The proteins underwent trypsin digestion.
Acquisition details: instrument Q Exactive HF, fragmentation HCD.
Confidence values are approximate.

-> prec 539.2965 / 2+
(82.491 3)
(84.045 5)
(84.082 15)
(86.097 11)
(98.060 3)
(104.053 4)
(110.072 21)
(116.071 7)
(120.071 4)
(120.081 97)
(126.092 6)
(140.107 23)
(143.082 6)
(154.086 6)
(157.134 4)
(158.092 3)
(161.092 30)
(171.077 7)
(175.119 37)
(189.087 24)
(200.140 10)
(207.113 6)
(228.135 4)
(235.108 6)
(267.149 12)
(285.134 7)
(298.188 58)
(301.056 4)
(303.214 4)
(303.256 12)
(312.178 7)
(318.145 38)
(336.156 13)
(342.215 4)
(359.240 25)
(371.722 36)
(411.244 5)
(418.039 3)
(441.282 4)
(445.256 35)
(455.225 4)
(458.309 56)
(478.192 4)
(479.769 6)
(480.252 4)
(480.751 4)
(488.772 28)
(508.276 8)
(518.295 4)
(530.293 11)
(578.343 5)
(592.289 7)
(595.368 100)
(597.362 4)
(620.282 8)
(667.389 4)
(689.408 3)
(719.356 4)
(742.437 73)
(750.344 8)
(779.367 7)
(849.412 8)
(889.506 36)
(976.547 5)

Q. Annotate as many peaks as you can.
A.
ion	m/z
y1	175.119
y2	359.240
y3	458.309
y4	595.368
y4 2+	298.188
y5	742.437
y5 2+	371.722
y6	889.506
y6 2+	445.256
y7	976.547
y7 2+	488.772
b2	189.087
b3	336.156
b5	620.282
b6	719.356
y1-NH3	158.092
y2-NH3	342.215
y3-NH3	441.282
y4-NH3	578.343
y7-H2O 2+	479.769
b2-H2O	171.077
b3-H2O	318.145
a2	161.092
a5	592.289
precursor-H2O 2+	530.293
int. SF-CO	207.113
int. SF	235.108
int. FH	285.134
imm. H	110.072
imm. F	120.081

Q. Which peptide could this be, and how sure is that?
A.
* TSFFHVK(prop)R 0.90

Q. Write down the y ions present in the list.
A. y1, y2, y3, y4, y5, y6 and y7.

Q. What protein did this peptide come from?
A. AP-2 complex subunit mu (AP2M1, Q96CW1), residues 53 to 60.

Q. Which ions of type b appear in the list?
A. b2, b3, b5 and b6.